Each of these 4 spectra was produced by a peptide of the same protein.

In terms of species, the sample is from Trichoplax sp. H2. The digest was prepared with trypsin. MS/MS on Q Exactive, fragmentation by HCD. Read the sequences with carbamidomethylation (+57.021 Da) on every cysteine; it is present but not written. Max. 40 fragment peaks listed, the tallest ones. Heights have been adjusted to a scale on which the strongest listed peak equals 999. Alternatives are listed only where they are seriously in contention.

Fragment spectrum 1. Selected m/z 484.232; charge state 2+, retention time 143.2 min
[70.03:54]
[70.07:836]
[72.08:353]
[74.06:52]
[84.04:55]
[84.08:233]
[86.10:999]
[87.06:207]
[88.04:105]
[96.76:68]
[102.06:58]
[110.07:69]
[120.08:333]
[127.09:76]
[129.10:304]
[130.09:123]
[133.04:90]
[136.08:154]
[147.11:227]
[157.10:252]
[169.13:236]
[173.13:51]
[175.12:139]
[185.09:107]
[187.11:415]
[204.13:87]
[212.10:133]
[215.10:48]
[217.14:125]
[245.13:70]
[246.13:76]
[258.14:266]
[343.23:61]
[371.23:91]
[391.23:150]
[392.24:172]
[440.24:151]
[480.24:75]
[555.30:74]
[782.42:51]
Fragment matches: 147.11 y1, 204.13 y2, 480.24 y4, 215.10 b2, 129.10 y1-H2O, 130.09 y1-NH3, 88.04 a1, 187.11 a2, 72.08 V immonium, 84.04 E-H2O immonium, 84.08 K-NH3 immonium, 86.10 L/I immonium, 102.06 E immonium, 120.08 F immonium, 133.04 C(cam) immonium
Sequence: DVCIFEGK, near certain

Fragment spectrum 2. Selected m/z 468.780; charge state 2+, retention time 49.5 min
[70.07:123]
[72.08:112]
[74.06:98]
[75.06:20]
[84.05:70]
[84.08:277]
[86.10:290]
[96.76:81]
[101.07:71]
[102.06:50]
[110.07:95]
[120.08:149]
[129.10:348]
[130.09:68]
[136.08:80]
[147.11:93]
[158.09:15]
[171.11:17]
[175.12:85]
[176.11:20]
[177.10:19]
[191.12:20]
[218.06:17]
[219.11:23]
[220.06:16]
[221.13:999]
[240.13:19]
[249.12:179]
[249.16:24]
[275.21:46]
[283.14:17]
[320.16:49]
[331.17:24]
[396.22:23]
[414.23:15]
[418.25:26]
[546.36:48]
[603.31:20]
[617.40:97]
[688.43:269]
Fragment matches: 147.11 y1, 275.21 y2, 546.36 y5, 617.40 y6, 688.43 y7, 418.25 y8^2, 249.12 b2, 320.16 b3, 129.10 y1-H2O, 130.09 y1-NH3, 74.06 a1, 221.13 a2, 191.12 internal-FA-CO, 219.11 internal-FA, 84.08 K-NH3 immonium, 86.10 L/I immonium, 120.08 F immonium
Sequence: TFAAGTIKK, near certain

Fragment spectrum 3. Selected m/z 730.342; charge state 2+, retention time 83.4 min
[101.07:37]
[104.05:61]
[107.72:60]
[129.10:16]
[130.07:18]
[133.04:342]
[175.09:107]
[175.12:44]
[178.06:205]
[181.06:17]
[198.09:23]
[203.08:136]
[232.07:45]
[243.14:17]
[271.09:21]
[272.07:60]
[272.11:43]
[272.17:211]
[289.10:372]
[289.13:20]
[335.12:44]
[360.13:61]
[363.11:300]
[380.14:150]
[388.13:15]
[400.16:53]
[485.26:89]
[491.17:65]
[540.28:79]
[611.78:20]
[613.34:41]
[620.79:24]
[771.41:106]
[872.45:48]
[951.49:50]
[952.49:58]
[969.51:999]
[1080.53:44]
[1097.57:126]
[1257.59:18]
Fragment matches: 175.12 y1, 272.17 y2, 613.34 y5, 771.41 y7, 872.45 y8, 969.51 y9, 485.26 y9^2, 1097.57 y10, 1257.59 y11, 203.08 b2, 363.11 b3, 491.17 b4, 951.49 y9-H2O, 952.49 y9-NH3, 1080.53 y10-NH3, 540.28 y10-H2O^2, 620.79 y11-NH3^2, 175.09 a2, 335.12 a3, 232.07 internal-AC, 289.10 internal-CQ, 360.13 internal-ACQ, 101.07 Q immonium, 104.05 M immonium, 133.04 C(cam) immonium
Sequence: MACQPTGTNNLPR, near certain

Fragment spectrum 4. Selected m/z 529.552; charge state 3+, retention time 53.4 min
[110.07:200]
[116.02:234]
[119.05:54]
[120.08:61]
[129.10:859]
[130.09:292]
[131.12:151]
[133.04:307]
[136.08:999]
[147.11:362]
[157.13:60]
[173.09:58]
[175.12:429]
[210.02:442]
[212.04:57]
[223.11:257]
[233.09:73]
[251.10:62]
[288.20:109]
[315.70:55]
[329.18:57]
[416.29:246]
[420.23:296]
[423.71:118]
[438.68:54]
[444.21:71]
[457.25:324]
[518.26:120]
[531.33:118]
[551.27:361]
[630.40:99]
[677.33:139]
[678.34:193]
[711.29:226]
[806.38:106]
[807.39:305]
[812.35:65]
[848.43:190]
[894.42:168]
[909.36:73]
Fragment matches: 147.11 y1, 420.23 y3, 551.27 y4, 711.29 y5, 812.35 y6, 329.18 b3, 444.21 b4, 438.68 b8^2, 129.10 y1-H2O, 130.09 y1-NH3, 909.36 y7-NH3, 133.04 C(cam) immonium
Sequence: KAEDGCNTCMCLK, near certain

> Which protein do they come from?
VWFC domain-containing protein (TRIADDRAFT_64394, B3SCG0, Trichoplax adhaerens).